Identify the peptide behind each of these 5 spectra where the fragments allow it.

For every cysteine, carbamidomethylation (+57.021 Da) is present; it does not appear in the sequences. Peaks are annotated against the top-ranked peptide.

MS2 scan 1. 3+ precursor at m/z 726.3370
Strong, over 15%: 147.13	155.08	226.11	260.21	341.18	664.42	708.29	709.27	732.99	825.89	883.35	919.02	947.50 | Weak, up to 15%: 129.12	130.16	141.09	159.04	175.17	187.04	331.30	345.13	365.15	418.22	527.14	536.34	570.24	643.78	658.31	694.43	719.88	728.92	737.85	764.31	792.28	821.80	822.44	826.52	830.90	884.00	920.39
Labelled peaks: y_21+++ = 664.42 | y_17++ = 825.89 | y_20++ = 947.50 | b_4 = 341.18 | y_18++ = 883.35 | y_1 = 147.13 | y_19++ = 919.02 | y_2 = 260.21 | y_15++ = 732.99 | y_4 = 418.22 | b_18-H2O++ = 821.80 | a_2 = 159.04 | y_1-H2O = 129.12 | b_2 = 187.04 | b_18++ = 830.90 | y_10 = 920.39 | b_6 = 527.14 | y_3 = 331.30
First choice: ADPGADGEASRDDGATSSVSALK (0.99)
Theoretical neutral mass: 2175.9880 Da; Explained intensity: 64%; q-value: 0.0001

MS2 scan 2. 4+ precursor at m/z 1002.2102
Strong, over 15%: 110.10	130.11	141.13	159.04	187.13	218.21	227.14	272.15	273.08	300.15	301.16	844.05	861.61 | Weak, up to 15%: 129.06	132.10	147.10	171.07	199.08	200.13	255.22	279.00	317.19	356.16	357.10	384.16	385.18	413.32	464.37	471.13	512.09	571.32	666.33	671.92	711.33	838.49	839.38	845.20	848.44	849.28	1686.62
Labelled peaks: b_2 = 300.15 | a_2 = 272.15 | immonium H = 110.10 | immonium W = 159.04 | y_15++ = 844.05 | y_2 = 218.21 | y_1-NH3 = 130.11 | y_8 = 838.49 | y_1-H2O = 129.06 | y_4 = 464.37 | y_3 = 317.19 | y_2-H2O = 200.13 | y_1 = 147.10 | b_3 = 413.32 | a_3 = 385.18 | a_5 = 571.32
First choice: LWLGEPEGTATDRWYDEYHPEEDLQHTASDFVAK (0.90)
Theoretical neutral mass: 4004.8129 Da; Explained intensity: 52%; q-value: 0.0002

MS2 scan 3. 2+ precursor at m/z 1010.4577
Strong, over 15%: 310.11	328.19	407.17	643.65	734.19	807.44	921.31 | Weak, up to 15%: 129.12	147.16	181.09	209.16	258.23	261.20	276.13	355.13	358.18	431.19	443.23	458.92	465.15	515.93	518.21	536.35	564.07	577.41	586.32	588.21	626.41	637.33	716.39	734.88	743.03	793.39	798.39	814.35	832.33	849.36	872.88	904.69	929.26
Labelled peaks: y_6 = 734.19 | b_7 = 921.31 | b_10++ or b_5 = 643.65 | y_3 = 407.17 | b_13++ = 807.44 | y_7 = 849.36 | y_6-H2O = 716.39 | y_1-H2O = 129.12 | b_5-NH3 = 626.41 | y_2 = 276.13 | y_4 = 536.35 | y_2-H2O = 258.23 | b_12++ = 743.03 | b_9++ = 586.32 | b_3 = 358.18 | y_5 = 637.33 | y_1 = 147.16 | b_14++ = 872.88 | y_4-H2O = 518.21 | y_7-NH3 = 832.33
First choice: NKDERYDHLDPTEMEK (0.99)
Theoretical neutral mass: 2018.9004 Da; Explained intensity: 68%; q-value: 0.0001

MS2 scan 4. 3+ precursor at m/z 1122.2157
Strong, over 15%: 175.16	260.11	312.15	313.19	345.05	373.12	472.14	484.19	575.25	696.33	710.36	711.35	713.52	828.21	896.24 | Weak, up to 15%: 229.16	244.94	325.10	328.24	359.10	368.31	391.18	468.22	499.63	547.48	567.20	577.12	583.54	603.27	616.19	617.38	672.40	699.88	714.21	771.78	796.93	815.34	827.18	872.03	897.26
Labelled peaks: y_2 = 312.15 | b_3 = 260.11 | b_4 = 373.12 | b_5 = 472.14 | y_6 = 710.36 | y_4 = 484.19 | a_6 = 575.25 | y_1 = 175.16 | b_16++ = 828.21 | y_6 isotope = 711.35 | b_6 = 603.27
First choice: SGDIVMIQSEHTGAIDVLSADLESADLLGDHR (0.60); alternatively SGDIVMIQSEHTGAVDILSADLESADLLGDHR (0.30)
The evidence is split between these peptides.

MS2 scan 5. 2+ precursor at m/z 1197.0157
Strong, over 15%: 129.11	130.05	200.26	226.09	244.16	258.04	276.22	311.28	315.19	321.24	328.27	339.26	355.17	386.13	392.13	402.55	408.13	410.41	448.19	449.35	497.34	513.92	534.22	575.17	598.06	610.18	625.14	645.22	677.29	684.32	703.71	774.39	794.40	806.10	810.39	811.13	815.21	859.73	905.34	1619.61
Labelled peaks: b_3 = 315.19 | y_15++ = 810.39 | y_7 = 677.29 | b_4-NH3 = 355.17 | y_4 = 448.19 | b_7 = 645.22 | y_8 = 806.10 | y_1-H2O = 129.11 | b_6-NH3 = 497.34 | b_9 = 905.34 | y_2 = 276.22 | b_2 = 200.26 | y_15 = 1619.61 | b_8 = 774.39 | b_6 = 513.92 | y_4 isotope = 449.35 | y_2-H2O = 258.04 | b_15++ = 794.40
First choice: AQDGAAMEMQPLKSEEGGDGDEK (0.90)
Theoretical neutral mass: 2392.0159 Da; Explained intensity: 48%; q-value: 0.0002

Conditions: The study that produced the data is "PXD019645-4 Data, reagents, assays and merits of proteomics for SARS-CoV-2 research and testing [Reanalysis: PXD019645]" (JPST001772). Spectral libraries for DIA and PRM assays of viral proteins were also generated. The proteins underwent trypsin digestion. Tandem mass spectra were obtained on Orbitrap Fusion Lumos. Fragments were measured at unit resolution, so match them within 0.5 m/z.